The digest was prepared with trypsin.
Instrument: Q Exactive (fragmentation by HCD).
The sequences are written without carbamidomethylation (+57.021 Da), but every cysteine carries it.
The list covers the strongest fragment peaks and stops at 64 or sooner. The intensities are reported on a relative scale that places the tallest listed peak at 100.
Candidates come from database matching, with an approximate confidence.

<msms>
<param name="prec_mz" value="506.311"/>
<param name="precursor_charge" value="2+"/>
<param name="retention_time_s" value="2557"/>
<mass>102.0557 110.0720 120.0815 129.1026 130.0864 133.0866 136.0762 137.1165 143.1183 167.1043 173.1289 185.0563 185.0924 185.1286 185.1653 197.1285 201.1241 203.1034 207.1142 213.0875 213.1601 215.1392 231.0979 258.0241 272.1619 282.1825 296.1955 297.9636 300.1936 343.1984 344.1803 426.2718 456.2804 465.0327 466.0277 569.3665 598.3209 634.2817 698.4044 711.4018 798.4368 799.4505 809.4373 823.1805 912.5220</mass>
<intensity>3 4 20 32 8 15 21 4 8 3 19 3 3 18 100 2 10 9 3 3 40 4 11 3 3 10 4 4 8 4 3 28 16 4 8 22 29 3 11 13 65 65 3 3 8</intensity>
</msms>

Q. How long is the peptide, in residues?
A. 9 residues.

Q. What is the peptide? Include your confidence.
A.
1) VLTEIIASR[+10.0083] (0.99)

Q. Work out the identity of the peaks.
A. 102.0557 = immonium E, 185.1286 = y1, 185.1653 = a2, 197.1285 = internal LT-H2O, 203.1034 = internal TE-CO, 213.0875 = internal TE-H2O, 213.1601 = b2, 215.1392 = internal LT, 231.0979 = internal TE, 272.1619 = y2, 296.1955 = b3-H2O, 343.1984 = y3, 344.1803 = internal LTE, 456.2804 = y4, 569.3665 = y5, 698.4044 = y6, 799.4505 = y7, 912.5220 = y8